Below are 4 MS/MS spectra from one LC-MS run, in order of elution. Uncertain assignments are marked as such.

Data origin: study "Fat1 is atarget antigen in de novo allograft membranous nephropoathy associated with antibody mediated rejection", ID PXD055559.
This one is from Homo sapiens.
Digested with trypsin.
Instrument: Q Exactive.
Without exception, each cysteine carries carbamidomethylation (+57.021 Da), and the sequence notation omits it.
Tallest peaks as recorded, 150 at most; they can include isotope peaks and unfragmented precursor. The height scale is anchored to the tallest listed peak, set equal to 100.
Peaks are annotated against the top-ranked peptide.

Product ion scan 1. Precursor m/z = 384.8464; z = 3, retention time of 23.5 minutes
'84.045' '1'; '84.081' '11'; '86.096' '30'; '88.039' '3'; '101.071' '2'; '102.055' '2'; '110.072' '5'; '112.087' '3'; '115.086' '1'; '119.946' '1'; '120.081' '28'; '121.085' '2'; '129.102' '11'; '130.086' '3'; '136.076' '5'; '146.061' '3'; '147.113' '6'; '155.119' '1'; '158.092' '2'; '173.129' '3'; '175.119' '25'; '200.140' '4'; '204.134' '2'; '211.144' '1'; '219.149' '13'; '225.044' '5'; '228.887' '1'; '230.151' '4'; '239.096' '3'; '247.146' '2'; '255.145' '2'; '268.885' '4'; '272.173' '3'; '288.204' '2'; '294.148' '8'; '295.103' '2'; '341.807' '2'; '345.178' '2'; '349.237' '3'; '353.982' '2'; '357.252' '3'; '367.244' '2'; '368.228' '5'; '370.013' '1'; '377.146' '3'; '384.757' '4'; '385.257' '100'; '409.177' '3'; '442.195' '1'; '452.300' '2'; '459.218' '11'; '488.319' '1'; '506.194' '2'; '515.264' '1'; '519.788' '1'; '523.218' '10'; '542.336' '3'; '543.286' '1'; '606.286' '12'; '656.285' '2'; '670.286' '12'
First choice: none found

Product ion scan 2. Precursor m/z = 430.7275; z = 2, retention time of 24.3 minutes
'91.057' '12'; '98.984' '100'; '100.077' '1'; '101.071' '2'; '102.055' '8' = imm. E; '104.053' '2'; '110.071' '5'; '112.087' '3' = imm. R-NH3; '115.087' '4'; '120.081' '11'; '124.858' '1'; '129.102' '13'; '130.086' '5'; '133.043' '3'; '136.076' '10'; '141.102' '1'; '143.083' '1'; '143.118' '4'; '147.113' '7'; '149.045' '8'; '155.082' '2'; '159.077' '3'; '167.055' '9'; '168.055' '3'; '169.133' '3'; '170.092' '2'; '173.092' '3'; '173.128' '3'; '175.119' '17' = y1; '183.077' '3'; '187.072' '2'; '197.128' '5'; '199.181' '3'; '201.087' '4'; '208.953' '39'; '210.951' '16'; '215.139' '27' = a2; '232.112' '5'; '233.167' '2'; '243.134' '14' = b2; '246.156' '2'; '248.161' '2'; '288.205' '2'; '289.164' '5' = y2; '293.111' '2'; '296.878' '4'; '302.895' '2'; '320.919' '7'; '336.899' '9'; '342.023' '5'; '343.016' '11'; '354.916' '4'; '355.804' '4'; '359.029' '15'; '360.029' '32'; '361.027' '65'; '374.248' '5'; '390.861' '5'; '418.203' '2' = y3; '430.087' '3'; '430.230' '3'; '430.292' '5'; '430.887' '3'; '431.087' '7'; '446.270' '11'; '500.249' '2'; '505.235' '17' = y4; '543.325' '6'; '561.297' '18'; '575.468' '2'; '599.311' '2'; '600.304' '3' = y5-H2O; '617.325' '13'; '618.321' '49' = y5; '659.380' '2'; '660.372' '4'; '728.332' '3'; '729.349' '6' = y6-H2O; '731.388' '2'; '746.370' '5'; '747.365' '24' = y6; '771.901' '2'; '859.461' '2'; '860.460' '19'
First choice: LELSENR
Confidence: high, 95%
Molecular formula: C35H61N11O14
Intensity explained: 23%
Species: Homo sapiens

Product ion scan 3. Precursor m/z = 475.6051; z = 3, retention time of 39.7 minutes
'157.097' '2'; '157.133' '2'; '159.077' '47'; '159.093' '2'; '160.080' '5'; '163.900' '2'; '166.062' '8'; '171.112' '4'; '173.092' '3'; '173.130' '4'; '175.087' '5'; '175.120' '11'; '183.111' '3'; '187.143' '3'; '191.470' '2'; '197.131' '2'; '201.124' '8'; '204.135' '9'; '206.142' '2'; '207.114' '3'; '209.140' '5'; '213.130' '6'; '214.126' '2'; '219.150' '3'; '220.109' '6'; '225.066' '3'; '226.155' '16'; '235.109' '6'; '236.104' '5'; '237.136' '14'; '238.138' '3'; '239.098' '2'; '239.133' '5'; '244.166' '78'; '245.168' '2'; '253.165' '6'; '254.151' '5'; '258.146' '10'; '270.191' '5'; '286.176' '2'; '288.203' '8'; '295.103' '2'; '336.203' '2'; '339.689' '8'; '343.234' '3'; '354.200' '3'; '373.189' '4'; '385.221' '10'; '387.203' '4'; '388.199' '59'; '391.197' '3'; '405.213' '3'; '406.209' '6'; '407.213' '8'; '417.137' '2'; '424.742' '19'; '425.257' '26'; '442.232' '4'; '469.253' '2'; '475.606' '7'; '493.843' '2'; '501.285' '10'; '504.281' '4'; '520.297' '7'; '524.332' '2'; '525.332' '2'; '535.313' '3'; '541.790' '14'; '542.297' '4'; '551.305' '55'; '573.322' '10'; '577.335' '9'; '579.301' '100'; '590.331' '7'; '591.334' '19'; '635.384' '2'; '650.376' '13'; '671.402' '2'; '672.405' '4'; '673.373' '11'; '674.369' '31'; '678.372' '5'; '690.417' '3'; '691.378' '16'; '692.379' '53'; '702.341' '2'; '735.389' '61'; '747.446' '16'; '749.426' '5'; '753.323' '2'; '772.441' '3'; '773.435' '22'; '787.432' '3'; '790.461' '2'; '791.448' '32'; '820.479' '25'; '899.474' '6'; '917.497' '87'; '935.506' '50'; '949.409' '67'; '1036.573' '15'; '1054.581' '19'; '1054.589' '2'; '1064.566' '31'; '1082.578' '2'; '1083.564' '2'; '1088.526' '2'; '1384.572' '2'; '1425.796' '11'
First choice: no peptide assigned

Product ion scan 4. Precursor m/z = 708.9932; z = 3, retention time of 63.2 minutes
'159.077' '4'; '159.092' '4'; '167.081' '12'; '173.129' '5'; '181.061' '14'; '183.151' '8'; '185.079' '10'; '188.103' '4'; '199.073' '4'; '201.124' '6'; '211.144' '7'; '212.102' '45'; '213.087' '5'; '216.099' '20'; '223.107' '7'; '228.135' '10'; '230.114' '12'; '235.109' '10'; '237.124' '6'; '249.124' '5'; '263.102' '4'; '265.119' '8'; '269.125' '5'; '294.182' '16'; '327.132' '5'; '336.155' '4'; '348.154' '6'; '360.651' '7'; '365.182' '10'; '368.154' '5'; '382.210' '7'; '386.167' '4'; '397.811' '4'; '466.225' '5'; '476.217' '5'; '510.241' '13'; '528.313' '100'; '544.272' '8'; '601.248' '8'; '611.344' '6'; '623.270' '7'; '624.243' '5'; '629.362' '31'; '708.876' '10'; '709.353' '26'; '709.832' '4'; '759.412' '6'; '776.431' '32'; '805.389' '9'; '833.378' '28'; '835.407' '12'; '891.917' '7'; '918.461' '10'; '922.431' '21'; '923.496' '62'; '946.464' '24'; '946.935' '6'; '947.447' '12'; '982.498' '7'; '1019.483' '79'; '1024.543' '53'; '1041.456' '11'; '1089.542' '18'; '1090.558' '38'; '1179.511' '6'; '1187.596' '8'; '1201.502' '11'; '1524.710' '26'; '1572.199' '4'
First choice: unidentified